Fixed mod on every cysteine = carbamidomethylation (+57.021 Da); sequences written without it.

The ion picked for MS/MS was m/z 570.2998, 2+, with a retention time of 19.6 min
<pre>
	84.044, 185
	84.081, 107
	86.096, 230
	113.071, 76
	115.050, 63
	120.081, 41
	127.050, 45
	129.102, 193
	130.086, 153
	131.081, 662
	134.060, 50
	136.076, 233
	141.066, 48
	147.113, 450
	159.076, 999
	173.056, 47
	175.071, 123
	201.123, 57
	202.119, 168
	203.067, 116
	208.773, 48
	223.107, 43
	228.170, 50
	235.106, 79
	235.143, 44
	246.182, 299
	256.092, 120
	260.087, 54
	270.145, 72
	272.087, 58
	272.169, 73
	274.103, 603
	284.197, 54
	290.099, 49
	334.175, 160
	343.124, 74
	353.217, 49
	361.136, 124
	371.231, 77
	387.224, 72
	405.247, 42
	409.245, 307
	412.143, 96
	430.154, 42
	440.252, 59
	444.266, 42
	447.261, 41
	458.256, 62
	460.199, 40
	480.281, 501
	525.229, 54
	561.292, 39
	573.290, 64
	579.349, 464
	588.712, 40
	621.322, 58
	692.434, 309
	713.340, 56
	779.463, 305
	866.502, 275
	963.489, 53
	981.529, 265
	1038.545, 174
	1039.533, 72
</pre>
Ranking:
1. TGDSSLVAYVK: 99%
Error: -1.7 ppm; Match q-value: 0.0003; Residues whose order the peaks leave open: none
Ion assignments: 84.08 [Imm-K-NH3] | 86.10 [Imm-L/I] | 129.10 [y1-H2O] | 130.09 [y1-NH3] | 131.08 [a2] | 136.08 [Imm-Y] | 141.07 [b2-H2O] | 147.11 [y1] | 159.08 [b2] | 173.06 [GD internal] | 175.07 [SS internal] | 201.12 [SL internal] | 203.07 [DS internal] | 228.17 [y2-H2O] | 235.11 [AY internal] | 246.18 [y2] | 256.09 [b3-H2O] | 260.09 [GDS internal] | 272.09 [DSS-H2O internal] | 274.10 [b3] | 284.20 [LVA internal] | 290.10 [DSS internal] | 334.18 [VAY internal] | 343.12 [b4-H2O] | 361.14 [b4] | 371.23 [SLVA internal] | 387.22 [SSLV internal] | 409.25 [y3] | 430.15 [b5-H2O] | 447.26 [LVAY internal] | 480.28 [y4] | 561.29 [precursor-H2O^2] | 579.35 [y5] | 692.43 [y6] | 713.34 [b8-H2O] | 779.46 [y7] | 866.50 [y8] | 981.53 [y9] | 1038.55 [y10]

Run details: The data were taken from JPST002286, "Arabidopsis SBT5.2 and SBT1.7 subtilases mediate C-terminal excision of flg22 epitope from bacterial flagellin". The sample: organism: Arabidopsis thaliana; strain: Columbia; material: native 2D gel piece of submerged culture medium; genotype: wild type; medium: B5 liquid medium with 1% sucrose; extract: in-gel Lys-C/trypsin digest. Protease used: trypsin. Instrument = Q Exactive; fragmentation = HCD.